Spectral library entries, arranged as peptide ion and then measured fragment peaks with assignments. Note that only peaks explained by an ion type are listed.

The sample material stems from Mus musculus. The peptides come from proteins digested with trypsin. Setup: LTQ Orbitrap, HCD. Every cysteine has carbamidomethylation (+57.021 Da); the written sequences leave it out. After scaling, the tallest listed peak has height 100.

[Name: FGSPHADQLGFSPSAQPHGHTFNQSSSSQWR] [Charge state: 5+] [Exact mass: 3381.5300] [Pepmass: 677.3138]
#M/Z | Relative intensity | ion
110.071 | 7 | imm. H
120.081 | 100 | imm. F
157.097 | 11 | int SP-28
159.092 | 4 | imm. W
167.081 | 5 | int SP-18
175.119 | 10 | y1
177.102 | 22 | a2
185.092 | 12 | int SP
195.088 | 5 | int HG
205.097 | 17 | b2
207.124 | 6 | int PH-28
235.119 | 16 | int PH
238.118 | 6 | int PSA-18
256.129 | 6 | int PSA
292.127 | 7 | b3
344.172 | 5 | y2-17
361.198 | 7 | y2
384.188 | 11 | int PSAQ
421.183 | 10 | int PHAD
489.256 | 4 | y3
549.242 | 6 | int PHADQ
576.289 | 13 | y4
597.281 | 5 | b6
663.321 | 20 | y5
712.305 | 10 | b7
750.353 | 32 | y6
812.370 | 7 | a8
822.354 | 6 | b8-18
829.873 | 5 | y14^2
837.384 | 35 | y7
840.363 | 23 | b8
869.394 | 7 | y15-18^2
869.894 | 11 | y15-17^2
878.400 | 15 | y15^2
878.902 | 18 | y15^2 13C
933.920 | 6 | y16-17^2
948.415 | 6 | y8-17
953.446 | 7 | b9
965.444 | 12 | y8
1010.468 | 15 | b10
1021.463 | 5 | y18^2
1061.482 | 7 | y9-18
1069.991 | 7 | y19^2
1079.485 | 13 | y9
1226.556 | 9 | y10
1327.599 | 7 | y11
1521.681 | 8 | y13
1522.689 | 8 | y13 13C
//
Confidence in the match: confident

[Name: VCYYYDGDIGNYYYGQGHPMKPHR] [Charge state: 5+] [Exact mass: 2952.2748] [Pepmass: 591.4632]
#M/Z | Relative intensity | ion
110.071 | 7 | imm. H
136.076 | 100 | imm. Y
167.092 | 5 | int GH-28
172.072 | 8 | int GN
173.056 | 3 | int DG
175.119 | 14 | y1
195.088 | 4 | int GH
232.111 | 3 | a2
235.119 | 3 | int HP
260.106 | 21 | b2
279.097 | 4 | int YD
288.083 | 4 | int DGD
296.106 | 4 | int CY-28
299.139 | 24 | int YY-28
324.102 | 5 | int CY
327.134 | 8 | int YY
335.132 | 5 | int GNY
380.167 | 5 | int GQGH
383.213 | 3 | y6^2
392.203 | 4 | y3-17
409.230 | 22 | y3
423.169 | 20 | b3
451.145 | 4 | int YDGD
451.741 | 3 | y7^2
480.254 | 3 | y8^2
487.164 | 7 | int CYY
535.771 | 3 | y9-17^2
537.326 | 7 | y4
558.237 | 6 | a4
564.280 | 3 | y10-17^2
572.793 | 21 | y10^2
586.232 | 9 | b4
645.813 | 3 | y11-17^2
654.324 | 28 | y11^2
668.364 | 5 | y5
735.857 | 13 | y12^2
748.392 | 4 | y6-17
749.294 | 3 | b5
765.418 | 62 | y6
817.387 | 3 | y13^2
817.887 | 4 | y13^2 13C
902.479 | 3 | y7
959.497 | 7 | y8
1036.367 | 3 | b8
1144.577 | 3 | y10
//
Confidence in the match: confident

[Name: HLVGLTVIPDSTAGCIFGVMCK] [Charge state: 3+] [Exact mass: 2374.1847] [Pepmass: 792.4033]
#M/Z | Relative intensity | ion
110.071 | 20 | imm. H
120.081 | 59 | imm. F
129.102 | 48 | y1-18
133.043 | 11 | imm. C(cam)
147.113 | 10 | y1
173.129 | 13 | int TV-28
185.092 | 19 | int PD-28
189.086 | 8 | int ST
201.123 | 10 | int TV
213.087 | 61 | int PD
223.156 | 14 | a2
251.150 | 60 | b2
282.108 | 16 | int PDS-18
300.118 | 16 | int PDS
307.143 | 75 | y2
332.208 | 15 | b3-18
350.220 | 13 | b3
401.166 | 13 | int PDST
438.184 | 69 | y3
520.325 | 21 | b5
594.276 | 51 | y5
603.359 | 73 | b6-18
621.373 | 55 | b6
702.430 | 52 | b7-18
720.440 | 97 | b7
741.343 | 58 | y6
833.524 | 100 | b8
854.430 | 19 | y7
1071.474 | 43 | y9
1142.514 | 38 | y10
1542.677 | 20 | y14
//
Confidence in the match: confident

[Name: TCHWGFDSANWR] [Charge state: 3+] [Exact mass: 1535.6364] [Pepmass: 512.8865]
#M/Z | Relative intensity | ion
110.071 | 34 | imm. H
120.081 | 100 | imm. F
158.092 | 10 | y1-17
159.092 | 49 | imm. W
175.119 | 39 | y1
298.097 | 17 | int CH
324.145 | 13 | int HW
344.172 | 18 | y2-17
361.197 | 25 | y2
381.164 | 29 | int HWG
399.148 | 24 | b3
458.212 | 20 | y3-17
475.241 | 75 | y3
484.177 | 9 | int CHW
541.199 | 8 | int CHWG
546.279 | 53 | y4
585.225 | 7 | b4
633.310 | 89 | y5
642.244 | 33 | b5
730.328 | 11 | y6-18
748.336 | 57 | y6
1138.504 | 5 | y9
//
Confidence in the match: confident